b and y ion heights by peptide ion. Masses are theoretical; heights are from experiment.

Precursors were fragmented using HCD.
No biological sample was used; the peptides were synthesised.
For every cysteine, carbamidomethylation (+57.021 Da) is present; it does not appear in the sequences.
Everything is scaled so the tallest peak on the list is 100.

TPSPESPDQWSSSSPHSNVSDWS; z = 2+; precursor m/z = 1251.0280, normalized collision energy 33
199.108 98 b2
286.140 58 b3
292.129 15 y2
512.235 61 b5
599.267 50 b6
811.347 32 b8
897.882 11 b17++
931.390 22 y8
939.405 20 b9
954.903 33 b18++
995.414 24 y18++
1004.438 22 b19++
1028.443 100 y9
1105.467 37 b21++
1108.462 50 y20++
1115.475 28 y10
1125.485 16 b10
1202.507 24 y11
1289.539 32 y12
1376.571 50 y13
1562.651 27 y14
1902.789 21 y17

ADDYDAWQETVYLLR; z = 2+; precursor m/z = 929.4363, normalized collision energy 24
175.119 25 y1
187.071 4 b2
288.203 29 y2
302.098 32 b3
401.287 37 y3
465.162 21 b4
511.287 1 y8++
564.350 74 y4
580.189 42 b5
604.327 3 y9++
639.846 1 y10++
651.226 61 b6
663.419 20 y5
764.466 37 y6
778.891 9 y12++
836.404 3 y13++
837.305 40 b7
893.509 60 y7
965.364 15 b8
1021.568 100 y8
1094.406 11 b9
1195.454 6 b10
1207.647 79 y9
1278.684 35 y10
1294.522 7 b11
1393.711 28 y11
1457.586 5 b12
1556.774 2 y12
1570.670 3 b13
1671.801 1 y13
1683.754 2 b14

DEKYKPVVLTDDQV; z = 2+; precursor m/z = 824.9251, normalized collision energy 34
118.086 8 y1
245.077 24 b2
246.145 37 y2
361.172 13 y3
373.172 41 b3
430.729 4 b7++
476.199 4 y4
480.263 10 b8++
536.235 100 b4
536.805 12 b9++
557.311 4 y10++
577.246 11 y5
644.843 23 b11++
664.330 44 b5
702.356 34 b12++
761.383 9 b6
766.386 12 b13++
767.412 3 y13++
860.451 37 b7
959.520 59 b8
985.520 11 y9
1072.604 41 b9
1113.615 4 y10
1173.651 12 b10
1276.678 4 y11
1288.678 13 b11
1403.705 10 b12

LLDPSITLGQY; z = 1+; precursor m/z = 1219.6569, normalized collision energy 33
182.081 5 y1
227.175 30 b2
310.140 20 y2
342.202 100 b3
367.161 25 y3
439.255 9 b4
480.245 9 y4
526.287 57 b5
581.293 23 y5
639.371 54 b6
740.419 80 b7
853.503 21 b8
878.462 35 y8
910.524 13 b9
1038.583 7 b10

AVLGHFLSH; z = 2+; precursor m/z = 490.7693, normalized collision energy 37
156.077 100 y1
171.113 44 b2
243.109 19 y2
284.197 1 b3
320.664 10 y5++
341.218 3 b4
349.174 7 y6++
356.193 10 y3
405.716 6 y7++
478.277 2 b5
503.261 14 y4
640.320 5 y5
697.342 9 y6
738.430 2 b7
810.426 6 y7

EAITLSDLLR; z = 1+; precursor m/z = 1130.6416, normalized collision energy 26
175.119 40 y1
288.203 7 y2
401.287 100 y3
730.362 14 b7
843.446 17 b8
1001.599 39 y9

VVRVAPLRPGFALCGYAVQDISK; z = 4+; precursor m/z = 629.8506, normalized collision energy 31
147.113 6 y1
234.145 10 y2
345.195 4 y6++
347.229 5 y3
355.245 1 b3
380.714 2 y7++
421.928 2 b12+++
446.298 3 b8++
462.256 13 y4
523.335 2 b10++
570.771 4 y10++
590.314 30 y5
596.869 15 b11++
632.388 80 b12++
688.930 82 b13++
736.366 2 y13++
760.420 51 y7
768.945 21 b14++
797.456 100 b15++
806.442 4 y22+++
878.988 30 b16++
914.506 23 b17++
923.483 8 y8
980.505 19 y9
1085.583 2 b20++
1140.535 4 y10

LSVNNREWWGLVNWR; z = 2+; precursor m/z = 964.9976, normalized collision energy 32
175.119 100 y1
201.123 11 b2
361.198 39 y2
475.241 45 y3
574.310 34 y4
621.804 9 b10++
684.379 15 b6
701.362 12 y10++
744.415 68 y6
758.384 15 y11++
813.421 47 b7
815.405 15 y12++
930.494 83 y7
999.501 39 b8
1116.574 94 y8
1185.580 37 b9
1242.601 28 b10
1245.616 71 y9
1355.686 17 b11
1454.754 26 b12
1568.797 14 b13

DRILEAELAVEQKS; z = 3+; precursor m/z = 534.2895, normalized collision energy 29
106.050 15 y1
234.145 16 y2
272.135 2 b2
295.661 9 y5++
314.177 3 b5++
331.179 3 y6++
349.695 5 b6++
362.203 13 y3
385.219 3 b3
387.721 7 y7++
414.217 12 b7++
452.243 1 y8++
470.759 10 b8++
491.246 26 y4
498.303 11 b4
506.277 24 b9++
590.314 46 y5
627.346 25 b5
661.352 48 y6
698.383 31 b6
774.436 16 y7
827.426 100 b7
903.478 3 y8
940.510 18 b8
974.515 2 y9
1011.547 16 b9
1239.658 1 b11

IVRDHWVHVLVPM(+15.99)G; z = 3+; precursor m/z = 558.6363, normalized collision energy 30
213.160 8 b2
223.075 15 y2
320.127 55 y3
404.217 8 b6++
453.751 6 b7++
522.280 67 b8++
571.815 88 b9++
621.347 8 b5
628.357 100 b10++
677.891 87 b11++
807.426 3 b6
906.494 16 b7

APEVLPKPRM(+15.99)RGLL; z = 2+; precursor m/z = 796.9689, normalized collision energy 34
169.097 30 b2
298.140 99 b3
397.208 100 b4
458.309 16 y4
542.326 17 y9++
646.369 10 b11++
648.403 37 y11++
731.422 17 b13++
735.440 10 b7
761.445 13 y6
761.450 13 y13++
858.498 7 y7
986.593 5 y8
988.594 7 b9
1083.646 19 y9